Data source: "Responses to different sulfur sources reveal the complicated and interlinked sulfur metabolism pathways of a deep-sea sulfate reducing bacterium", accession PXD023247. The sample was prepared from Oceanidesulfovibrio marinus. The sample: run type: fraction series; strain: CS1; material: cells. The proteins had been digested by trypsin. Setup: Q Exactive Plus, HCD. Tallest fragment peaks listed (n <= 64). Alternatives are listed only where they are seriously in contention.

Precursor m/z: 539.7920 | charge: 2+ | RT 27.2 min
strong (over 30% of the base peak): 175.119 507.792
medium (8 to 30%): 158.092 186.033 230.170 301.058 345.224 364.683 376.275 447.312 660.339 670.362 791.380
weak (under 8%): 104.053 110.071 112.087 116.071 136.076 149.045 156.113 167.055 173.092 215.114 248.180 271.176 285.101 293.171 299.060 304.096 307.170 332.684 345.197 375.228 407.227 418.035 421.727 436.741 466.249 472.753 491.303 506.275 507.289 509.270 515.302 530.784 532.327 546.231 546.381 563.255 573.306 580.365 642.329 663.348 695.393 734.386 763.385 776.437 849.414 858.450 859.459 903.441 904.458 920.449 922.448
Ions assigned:
175.119 y1
506.275 y4
734.386 y6
345.197 b1
573.306 b3
660.339 b4
791.380 b5
904.458 b6
158.092 y1-17
271.176 y2-17
642.329 b4-18
763.385 a5
530.784 precursor-18(2+)
104.053 imm(M)
112.087 imm(R-17)
230.170 whole tag
Top candidate: (+229.16)-DVESMIR, 0.95
Modifications: a TMT 6/10/11-plex tag on the N-terminus
Elemental formula: C42[13C]4H80N11[15N]O15S
Precursor mass error: +0.3 ppm
Share of listed intensity explained: 31%
Bonds covered: 5 of 6
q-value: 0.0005
Source protein: ATP-dependent protease ATPase subunit HslU (hslU, A0A6P1ZLK7)